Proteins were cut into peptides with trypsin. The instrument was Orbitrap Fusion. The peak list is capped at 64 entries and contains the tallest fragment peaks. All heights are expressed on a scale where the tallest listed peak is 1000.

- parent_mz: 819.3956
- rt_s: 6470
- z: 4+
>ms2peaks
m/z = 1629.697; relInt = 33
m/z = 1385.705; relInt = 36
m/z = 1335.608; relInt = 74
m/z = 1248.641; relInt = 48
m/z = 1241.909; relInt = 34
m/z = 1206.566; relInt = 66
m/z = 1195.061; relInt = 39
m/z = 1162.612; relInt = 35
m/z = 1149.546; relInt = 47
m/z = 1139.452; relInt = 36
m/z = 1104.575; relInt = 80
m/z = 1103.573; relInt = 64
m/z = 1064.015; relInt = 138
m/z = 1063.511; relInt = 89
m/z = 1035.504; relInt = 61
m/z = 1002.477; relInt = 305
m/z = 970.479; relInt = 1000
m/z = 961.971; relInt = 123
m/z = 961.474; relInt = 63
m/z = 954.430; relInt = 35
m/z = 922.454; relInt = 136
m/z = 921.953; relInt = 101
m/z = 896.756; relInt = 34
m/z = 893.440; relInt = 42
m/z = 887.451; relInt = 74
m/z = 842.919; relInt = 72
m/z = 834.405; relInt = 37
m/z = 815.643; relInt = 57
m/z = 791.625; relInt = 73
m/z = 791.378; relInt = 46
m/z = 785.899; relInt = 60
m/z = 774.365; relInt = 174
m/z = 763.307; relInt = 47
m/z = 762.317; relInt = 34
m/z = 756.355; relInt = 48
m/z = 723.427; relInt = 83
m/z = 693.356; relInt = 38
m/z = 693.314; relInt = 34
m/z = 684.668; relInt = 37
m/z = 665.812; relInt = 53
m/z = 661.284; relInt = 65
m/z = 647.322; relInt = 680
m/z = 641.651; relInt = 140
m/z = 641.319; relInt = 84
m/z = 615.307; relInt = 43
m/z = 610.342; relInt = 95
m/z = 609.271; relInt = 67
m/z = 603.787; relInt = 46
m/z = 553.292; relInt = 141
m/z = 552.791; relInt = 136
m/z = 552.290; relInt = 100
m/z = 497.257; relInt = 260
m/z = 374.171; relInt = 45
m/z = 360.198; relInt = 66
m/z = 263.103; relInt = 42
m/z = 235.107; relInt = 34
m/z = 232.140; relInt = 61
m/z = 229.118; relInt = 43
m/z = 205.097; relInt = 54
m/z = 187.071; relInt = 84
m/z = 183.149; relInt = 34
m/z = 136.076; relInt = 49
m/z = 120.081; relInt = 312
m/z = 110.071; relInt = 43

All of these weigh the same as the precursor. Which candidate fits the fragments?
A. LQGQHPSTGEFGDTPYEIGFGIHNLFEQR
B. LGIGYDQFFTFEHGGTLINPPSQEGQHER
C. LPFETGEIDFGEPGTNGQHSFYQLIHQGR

The answer is C. Matched b and y ions: 1 for A, 1 for B and 22 for C.

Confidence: confident, 98%
Assignments: 970.479 y17++, 647.322 y17+++, 120.081 imm. F, 1002.477 b9, 497.257 y4, 774.365 b7, 1064.015 y19++ isotope, 922.454 y16++ isotope, 961.971 y17-NH3++, 921.953 y16++, 610.342 y5, 1063.511 y19++, 187.071 internal-GE, 723.427 y6, 1335.608 b12, 887.451 b8, 842.919 y14++, 360.198 y3, 1206.566 b11, 661.284 internal-PFETGE, 961.474 y17-H2O++, 232.140 y2, 785.899 y13++, 205.097 internal-FG, 136.076 imm. Y, 756.355 b7-H2O, 1248.641 y10, 1149.546 b10, 374.171 internal-PFE, 110.071 imm. H, 229.118 internal-ID, 893.440 y15++, 263.103 internal-DF, 693.356 y11++, 834.405 y22+++, 1385.705 y11, 235.107 internal-SF, 183.149 a2